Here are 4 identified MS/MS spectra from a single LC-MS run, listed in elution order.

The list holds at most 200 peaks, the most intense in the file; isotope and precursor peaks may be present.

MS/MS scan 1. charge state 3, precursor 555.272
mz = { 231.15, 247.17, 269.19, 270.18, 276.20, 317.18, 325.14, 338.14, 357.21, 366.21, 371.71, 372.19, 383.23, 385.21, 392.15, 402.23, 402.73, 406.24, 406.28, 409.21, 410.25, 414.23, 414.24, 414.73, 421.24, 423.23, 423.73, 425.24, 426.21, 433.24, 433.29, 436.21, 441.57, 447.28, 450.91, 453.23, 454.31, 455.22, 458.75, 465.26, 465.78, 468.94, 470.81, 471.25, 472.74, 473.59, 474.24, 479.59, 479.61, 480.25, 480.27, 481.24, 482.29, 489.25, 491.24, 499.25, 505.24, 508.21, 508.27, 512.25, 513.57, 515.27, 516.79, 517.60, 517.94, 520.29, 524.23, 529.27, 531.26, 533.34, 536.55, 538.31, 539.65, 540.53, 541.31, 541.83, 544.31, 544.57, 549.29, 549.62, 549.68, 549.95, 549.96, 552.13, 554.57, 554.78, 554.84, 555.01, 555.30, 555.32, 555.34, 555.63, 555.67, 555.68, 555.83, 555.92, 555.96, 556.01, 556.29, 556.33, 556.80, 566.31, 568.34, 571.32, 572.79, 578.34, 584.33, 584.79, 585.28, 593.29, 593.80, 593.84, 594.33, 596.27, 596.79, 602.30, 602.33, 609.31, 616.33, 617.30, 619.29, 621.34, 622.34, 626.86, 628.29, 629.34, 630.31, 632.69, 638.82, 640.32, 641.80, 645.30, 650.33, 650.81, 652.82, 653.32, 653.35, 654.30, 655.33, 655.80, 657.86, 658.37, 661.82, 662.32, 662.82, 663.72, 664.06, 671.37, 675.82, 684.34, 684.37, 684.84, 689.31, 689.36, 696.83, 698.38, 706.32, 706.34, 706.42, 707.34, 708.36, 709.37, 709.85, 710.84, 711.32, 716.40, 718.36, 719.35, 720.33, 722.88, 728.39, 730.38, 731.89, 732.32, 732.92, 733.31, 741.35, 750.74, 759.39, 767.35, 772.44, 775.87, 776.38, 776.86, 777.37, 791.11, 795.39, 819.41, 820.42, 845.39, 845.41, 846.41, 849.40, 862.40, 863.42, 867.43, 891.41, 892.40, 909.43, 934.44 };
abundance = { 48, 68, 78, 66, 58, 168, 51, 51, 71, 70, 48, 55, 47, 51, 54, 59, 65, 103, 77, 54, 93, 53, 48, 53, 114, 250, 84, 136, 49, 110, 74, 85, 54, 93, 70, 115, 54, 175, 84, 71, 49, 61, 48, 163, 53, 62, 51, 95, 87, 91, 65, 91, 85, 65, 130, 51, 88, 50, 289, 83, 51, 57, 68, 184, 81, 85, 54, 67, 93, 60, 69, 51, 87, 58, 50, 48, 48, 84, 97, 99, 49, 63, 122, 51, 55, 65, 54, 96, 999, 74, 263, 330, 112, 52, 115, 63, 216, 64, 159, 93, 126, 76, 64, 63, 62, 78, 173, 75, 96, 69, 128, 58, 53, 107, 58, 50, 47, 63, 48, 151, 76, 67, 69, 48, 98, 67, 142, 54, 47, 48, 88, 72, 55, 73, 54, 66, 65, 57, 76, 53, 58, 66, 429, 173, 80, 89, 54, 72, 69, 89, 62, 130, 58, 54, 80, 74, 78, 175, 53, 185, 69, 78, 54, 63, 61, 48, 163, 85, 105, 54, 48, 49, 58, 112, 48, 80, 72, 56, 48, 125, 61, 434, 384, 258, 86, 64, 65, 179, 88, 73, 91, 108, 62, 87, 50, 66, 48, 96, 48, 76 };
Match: IDLHNHDLGENHHL (probable, 90%)
Share of listed intensity explained: 13% | Bond coverage: 10 of 13 | Source protein: Polypyrimidine tract-binding protein 1 (PTBP1, P26599) | Organism: Homo sapiens
Matched peaks: y2 (269.19), y3 (406.24), b7++ (423.23), b9++ (508.27), y4 (520.29), y11++ (661.82), y6 (706.34), y12++ (718.36), b6 (730.38), y13++ (775.87), y7 (819.41), y7 M+1 (820.42), b7 (845.41), y8 (934.44)

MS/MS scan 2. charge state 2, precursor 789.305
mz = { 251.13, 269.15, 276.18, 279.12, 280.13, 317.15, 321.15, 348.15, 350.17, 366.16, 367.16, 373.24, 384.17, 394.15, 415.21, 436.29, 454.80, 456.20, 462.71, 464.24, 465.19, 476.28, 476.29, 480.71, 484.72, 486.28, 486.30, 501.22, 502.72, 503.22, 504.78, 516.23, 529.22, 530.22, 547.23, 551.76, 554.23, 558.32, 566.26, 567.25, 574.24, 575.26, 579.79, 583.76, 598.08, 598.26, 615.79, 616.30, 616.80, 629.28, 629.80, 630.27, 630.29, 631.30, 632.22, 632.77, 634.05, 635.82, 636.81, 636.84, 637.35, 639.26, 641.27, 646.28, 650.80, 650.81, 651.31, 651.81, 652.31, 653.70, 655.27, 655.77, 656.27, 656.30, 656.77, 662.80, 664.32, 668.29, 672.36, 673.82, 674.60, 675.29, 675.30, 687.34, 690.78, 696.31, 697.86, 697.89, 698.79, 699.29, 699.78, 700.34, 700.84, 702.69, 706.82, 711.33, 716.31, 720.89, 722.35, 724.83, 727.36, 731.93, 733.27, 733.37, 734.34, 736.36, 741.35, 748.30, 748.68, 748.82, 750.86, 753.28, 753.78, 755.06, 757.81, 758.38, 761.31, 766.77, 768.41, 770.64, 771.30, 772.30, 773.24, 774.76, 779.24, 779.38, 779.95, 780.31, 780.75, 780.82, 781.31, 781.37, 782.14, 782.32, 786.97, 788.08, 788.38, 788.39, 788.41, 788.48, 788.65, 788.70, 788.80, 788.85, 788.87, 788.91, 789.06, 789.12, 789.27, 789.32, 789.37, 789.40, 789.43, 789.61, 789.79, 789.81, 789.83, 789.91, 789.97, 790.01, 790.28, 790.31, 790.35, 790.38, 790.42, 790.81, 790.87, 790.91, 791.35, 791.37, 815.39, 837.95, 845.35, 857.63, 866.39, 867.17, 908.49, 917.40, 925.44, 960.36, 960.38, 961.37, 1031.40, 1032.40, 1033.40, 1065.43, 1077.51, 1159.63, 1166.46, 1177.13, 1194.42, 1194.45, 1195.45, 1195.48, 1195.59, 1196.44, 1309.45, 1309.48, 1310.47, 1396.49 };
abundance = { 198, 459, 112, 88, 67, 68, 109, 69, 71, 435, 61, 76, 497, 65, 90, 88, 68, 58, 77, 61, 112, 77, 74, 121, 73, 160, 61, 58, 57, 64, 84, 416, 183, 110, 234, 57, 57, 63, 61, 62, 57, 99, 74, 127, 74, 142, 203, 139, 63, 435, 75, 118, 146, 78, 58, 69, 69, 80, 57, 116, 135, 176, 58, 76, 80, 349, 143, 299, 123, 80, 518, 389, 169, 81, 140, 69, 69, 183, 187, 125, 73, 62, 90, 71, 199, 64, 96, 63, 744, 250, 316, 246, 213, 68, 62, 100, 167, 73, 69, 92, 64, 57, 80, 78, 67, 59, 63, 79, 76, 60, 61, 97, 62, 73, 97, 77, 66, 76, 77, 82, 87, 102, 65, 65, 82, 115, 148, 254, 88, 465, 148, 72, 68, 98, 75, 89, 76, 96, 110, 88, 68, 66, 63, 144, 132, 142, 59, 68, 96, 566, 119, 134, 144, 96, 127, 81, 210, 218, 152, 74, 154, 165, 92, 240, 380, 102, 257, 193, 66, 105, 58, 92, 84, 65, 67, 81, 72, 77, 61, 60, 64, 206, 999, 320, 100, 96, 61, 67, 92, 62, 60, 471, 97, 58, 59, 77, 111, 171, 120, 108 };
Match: DYGHGVSEDAYDSY (secure, 99%)
Share of listed intensity explained: 28% | Bond coverage: 10 of 13 | Source protein: KH domain-containing, RNA-binding, signal transduction-associated protein 2 (KHDRBS2, Q5VWX1) | Organism: Homo sapiens
Matched peaks: a2 or y2-H2O (251.13), y2 (269.15), b2 (279.12), y3-H2O (366.16), y3 (384.17), b10++ (516.23), y4-H2O (529.22), b5 (530.22), y4 (547.23), b6 (629.28), b12++ (655.27), b13++ (698.79), b7 (716.31), y6 (733.27), precursor-H2O++ (780.31), b8 (845.35), b9 (960.38), b10 (1031.40), b10 M+1 (1032.40), b11 (1194.45), b11 M+1 (1195.45), b12 (1309.48), b12 M+1 (1310.47), b13 (1396.49)

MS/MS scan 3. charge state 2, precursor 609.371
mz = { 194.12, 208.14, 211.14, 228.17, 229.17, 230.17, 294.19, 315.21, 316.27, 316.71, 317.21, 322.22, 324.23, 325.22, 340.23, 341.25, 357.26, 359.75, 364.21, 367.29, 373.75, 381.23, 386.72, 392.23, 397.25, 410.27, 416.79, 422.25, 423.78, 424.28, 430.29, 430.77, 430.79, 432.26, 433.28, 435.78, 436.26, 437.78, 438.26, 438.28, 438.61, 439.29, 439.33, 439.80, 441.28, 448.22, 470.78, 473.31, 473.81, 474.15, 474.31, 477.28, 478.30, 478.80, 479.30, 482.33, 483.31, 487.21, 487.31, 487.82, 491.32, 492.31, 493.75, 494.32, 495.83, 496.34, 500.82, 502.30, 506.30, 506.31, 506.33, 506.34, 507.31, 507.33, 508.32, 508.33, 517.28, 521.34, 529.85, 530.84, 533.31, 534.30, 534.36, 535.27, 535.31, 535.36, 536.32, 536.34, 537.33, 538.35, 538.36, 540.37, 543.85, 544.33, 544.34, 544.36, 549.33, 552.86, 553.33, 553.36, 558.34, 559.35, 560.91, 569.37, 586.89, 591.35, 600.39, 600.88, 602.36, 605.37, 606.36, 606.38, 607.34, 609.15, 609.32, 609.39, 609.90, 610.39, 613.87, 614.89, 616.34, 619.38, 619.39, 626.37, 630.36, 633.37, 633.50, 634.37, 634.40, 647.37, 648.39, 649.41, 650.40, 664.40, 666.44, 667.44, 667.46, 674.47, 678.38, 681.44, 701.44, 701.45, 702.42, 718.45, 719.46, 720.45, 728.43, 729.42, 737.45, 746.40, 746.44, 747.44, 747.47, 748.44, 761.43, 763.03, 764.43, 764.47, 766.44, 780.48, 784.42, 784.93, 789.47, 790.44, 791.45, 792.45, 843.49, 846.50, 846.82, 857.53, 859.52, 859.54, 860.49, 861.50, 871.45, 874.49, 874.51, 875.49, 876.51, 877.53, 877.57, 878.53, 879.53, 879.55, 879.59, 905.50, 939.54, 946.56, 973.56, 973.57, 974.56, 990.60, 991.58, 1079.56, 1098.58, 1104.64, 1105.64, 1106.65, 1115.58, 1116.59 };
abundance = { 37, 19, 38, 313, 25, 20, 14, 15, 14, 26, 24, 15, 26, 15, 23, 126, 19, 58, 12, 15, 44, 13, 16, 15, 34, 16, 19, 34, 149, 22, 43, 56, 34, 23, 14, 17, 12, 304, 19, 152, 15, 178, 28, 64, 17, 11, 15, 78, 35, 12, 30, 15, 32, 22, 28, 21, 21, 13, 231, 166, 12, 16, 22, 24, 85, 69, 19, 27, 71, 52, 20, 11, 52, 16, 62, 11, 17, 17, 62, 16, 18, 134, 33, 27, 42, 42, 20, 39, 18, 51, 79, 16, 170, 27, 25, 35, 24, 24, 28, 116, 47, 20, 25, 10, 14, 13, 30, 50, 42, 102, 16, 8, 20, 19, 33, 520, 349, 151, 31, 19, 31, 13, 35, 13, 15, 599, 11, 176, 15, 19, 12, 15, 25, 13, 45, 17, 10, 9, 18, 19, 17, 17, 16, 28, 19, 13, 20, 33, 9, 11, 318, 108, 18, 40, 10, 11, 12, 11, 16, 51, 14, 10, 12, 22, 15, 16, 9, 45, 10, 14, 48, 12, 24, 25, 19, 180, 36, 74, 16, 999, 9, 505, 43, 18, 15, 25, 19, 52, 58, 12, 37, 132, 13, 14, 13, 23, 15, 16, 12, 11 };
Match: LNIPNKGHVLL (secure, 99%)
Share of listed intensity explained: 29% | Bond coverage: 8 of 10 | Source protein: N(G),N(G)-dimethylarginine dimethylaminohydrolase 1 (DDAH1, O94760) | Organism: Homo sapiens
Matched peaks: b2-NH3 (211.14), b2 (228.17), b3-NH3 (324.23), b3 (341.25), b8++ (437.78), b4 (438.28), y8++ (439.29), y9++ (495.83), b5-H2O (534.30), y5 (538.36), b10++ (543.85), y6 (666.44), y6 M+1 (667.44), y7 (780.48), b8 (874.49), y8 (877.53), y9 (990.60), y9 M+1 (991.58), y10 (1104.64), y10 M+1 (1105.64)

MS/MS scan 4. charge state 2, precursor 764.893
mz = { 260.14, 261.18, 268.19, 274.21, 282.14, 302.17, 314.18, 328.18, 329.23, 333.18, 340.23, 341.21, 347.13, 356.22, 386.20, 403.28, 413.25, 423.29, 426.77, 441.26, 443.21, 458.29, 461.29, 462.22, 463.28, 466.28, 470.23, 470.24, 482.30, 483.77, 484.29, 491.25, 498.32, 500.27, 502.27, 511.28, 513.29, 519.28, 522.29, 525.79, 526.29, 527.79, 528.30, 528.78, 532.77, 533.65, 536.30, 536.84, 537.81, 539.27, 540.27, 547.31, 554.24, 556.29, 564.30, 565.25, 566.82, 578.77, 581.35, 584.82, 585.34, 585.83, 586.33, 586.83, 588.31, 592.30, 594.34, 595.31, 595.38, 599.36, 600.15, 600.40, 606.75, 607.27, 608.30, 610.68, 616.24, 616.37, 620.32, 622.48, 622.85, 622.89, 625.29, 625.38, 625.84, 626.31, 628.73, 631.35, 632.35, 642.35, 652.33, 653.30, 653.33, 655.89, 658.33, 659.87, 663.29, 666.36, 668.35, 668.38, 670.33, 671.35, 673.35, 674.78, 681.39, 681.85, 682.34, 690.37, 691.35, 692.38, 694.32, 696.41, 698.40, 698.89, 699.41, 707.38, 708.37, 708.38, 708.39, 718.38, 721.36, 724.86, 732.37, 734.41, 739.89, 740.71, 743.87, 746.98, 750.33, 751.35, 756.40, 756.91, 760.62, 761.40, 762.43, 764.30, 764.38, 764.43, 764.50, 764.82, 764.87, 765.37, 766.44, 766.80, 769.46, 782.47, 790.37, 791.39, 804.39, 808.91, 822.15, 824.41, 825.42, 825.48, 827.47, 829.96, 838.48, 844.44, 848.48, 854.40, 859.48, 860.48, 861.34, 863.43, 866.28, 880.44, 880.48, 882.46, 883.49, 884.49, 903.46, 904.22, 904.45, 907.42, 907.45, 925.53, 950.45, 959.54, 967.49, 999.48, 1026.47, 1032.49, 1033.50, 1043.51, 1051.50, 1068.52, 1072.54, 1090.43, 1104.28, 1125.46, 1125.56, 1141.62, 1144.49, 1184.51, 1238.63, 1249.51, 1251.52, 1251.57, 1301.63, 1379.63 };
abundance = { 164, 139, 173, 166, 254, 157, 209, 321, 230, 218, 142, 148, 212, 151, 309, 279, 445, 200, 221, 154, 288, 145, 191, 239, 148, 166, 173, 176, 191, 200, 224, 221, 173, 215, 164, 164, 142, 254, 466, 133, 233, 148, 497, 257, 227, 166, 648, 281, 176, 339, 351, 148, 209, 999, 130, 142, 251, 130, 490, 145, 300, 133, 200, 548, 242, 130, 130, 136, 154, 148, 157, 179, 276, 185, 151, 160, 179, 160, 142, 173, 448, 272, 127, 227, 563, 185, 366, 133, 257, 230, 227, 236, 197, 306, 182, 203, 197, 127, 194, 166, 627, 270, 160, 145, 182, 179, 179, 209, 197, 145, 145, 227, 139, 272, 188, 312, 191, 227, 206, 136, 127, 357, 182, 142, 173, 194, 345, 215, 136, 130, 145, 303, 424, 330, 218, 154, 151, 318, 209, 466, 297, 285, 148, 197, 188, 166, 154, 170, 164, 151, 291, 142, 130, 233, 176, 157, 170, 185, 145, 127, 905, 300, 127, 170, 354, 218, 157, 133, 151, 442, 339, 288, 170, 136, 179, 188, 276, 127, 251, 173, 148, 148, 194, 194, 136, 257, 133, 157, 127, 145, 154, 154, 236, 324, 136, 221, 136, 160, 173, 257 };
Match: AENAGLNPISTVTEL (probable, 90%)
Share of listed intensity explained: 12% | Bond coverage: 7 of 14 | Source protein: T-complex protein 1 subunit delta (CCT4, P50991) | Organism: Homo sapiens
Matched peaks: b4 (386.20), b5 (443.21), y4 (461.29), b6-NH3 (539.27), b6 (556.29), b7-H2O (652.33), b7 (670.33), b7 M+1 (671.35), y8 (859.48), y8 M+1 (860.48), b9 (880.44), b10 (967.49), b11 (1068.52)

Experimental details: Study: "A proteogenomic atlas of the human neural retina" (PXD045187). The sample was prepared from Homo sapiens. Digestion of the proteins employed chymotrypsin. Spectra from timsTOF Pro 2. Fragments were measured at unit resolution, so match them within 0.5 m/z.